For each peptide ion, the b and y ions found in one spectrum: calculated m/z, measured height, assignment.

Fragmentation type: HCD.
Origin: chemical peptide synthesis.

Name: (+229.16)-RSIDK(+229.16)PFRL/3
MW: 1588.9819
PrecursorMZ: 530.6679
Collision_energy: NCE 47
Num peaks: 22
132.1019 5 y1
193.6393 12 b1++
218.1394 5 y3++
237.1553 10 b2++
266.6657 2 y4++
288.2030 11 y2
293.6974 3 b3++
351.2108 69 b4++
386.2713 29 b1
435.2714 9 y3
445.2947 39 y5++
473.3033 38 b2
502.8082 6 y6++
529.8398 9 b5++
532.3242 23 y4
578.3661 3 b6++
586.3874 12 b3
602.8662 7 y8++
701.4144 100 b4
889.5821 10 y5
1004.6090 2 y6
1204.7251 2 y8

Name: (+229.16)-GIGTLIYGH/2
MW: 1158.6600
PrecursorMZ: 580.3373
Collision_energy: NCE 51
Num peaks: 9
156.0768 100 y1
213.0982 33 y2
287.1917 37 b1
376.1616 2 y3
400.2757 25 b2
457.2972 62 b3
558.3448 94 b4
671.4290 19 b5
784.5130 3 b6

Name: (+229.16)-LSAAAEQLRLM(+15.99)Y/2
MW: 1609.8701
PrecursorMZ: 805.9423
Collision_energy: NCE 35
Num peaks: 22
182.0812 6 y1
329.1166 9 y2
343.2543 100 b1
430.2863 46 b2
442.2006 2 y3
501.3234 36 b3
572.3605 45 b4
585.3456 55 b9++
598.3018 2 y4
641.8876 12 b10++
643.3976 41 b5
711.3858 2 y5
715.4053 6 b11++
772.4402 36 b6
839.4444 3 y6
900.4988 25 b7
968.4870 1 y7
1013.5829 10 b8
1039.5240 2 y8
1110.5612 2 y9
1181.5983 2 y10
1268.6304 3 y11

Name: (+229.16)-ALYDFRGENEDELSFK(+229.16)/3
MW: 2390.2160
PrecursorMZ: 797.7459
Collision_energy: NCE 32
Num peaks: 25
301.2073 13 b1
376.2757 15 y1
414.2914 9 b2
498.2792 7 b6++
523.3442 9 y2
577.3547 4 b3
591.3113 6 b8++
610.3762 19 y3
648.3327 2 b9++
692.3817 74 b4
698.8433 4 y10++
712.8540 6 b10++
723.4603 11 y4
770.3675 41 b11++
834.8888 11 b12++
839.4501 2 b5
850.4281 100 y12++
852.5028 19 y5
891.4308 4 b13++
934.9468 4 b14++
967.5298 6 y6
989.4732 4 y14++
1046.0153 6 y15++
1210.6154 2 y8
1396.6793 2 y10

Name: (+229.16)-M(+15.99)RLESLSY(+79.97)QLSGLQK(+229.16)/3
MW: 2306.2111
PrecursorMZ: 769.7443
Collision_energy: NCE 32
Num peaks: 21
252.6708 3 y2++
309.2128 4 y3++
376.2757 53 y1
388.2203 13 b4++
431.7363 8 b5++
437.7816 3 y6++
488.2784 16 b6++
504.3343 53 y2
531.7944 12 b7++
617.4184 17 y3
653.3092 14 b8++
674.4398 58 y4
717.3385 65 b9++
761.4719 100 y5
773.8806 39 b10++
817.3965 8 b11++
845.9073 11 b12++
874.5559 27 y6
902.4493 9 b13++
1002.6145 6 y7
1332.6761 5 y9

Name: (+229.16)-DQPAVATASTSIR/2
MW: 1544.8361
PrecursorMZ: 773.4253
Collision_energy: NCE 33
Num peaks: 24
175.1190 43 y1
288.2030 6 y2
345.1971 100 b1
375.2350 4 y3
473.2557 92 b2
476.2827 3 y4
563.3148 5 y5
570.3085 7 b3
634.3519 5 y6
641.3456 20 b4
735.3995 9 y7
740.4140 26 b5
806.4366 22 y8
811.4511 14 b6
905.5051 7 y9
912.4988 6 b7
976.5422 5 y10
983.5359 6 b8
1070.5680 4 b9
1073.5950 54 y11
1171.6156 2 b10
1201.6536 22 y12
1258.6477 3 b11
1371.7317 2 b12

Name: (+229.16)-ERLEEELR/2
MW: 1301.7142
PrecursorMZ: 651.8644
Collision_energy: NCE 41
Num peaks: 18
175.1190 88 y1
288.2030 100 y2
359.2128 12 b1
379.2239 7 b4++
417.2456 15 y3
443.7452 10 b5++
472.7616 10 y7++
508.2665 21 b6++
515.3139 11 b2
546.2882 15 y4
564.8085 9 b7++
628.3979 2 b3
675.3308 6 y5
757.4406 12 b4
788.4149 15 y6
886.4832 21 b5
944.5160 2 y7
1015.5258 32 b6

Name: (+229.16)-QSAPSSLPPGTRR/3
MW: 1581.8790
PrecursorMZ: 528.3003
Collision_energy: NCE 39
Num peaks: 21
175.1190 28 y1
245.1482 2 y4++
293.6746 24 y5++
331.2201 1 y2
342.2010 100 y6++
358.2288 10 b1
398.7430 4 y7++
442.2591 2 y8++
445.2608 15 b2
489.2892 6 y4
516.2979 73 b3
534.3015 5 y10++
569.8200 2 y11++
586.3420 38 y5
613.3507 6 b4
683.3947 41 y6
700.3827 13 b5
704.8909 4 b12++
787.4147 46 b6
883.5108 2 y8
900.4988 15 b7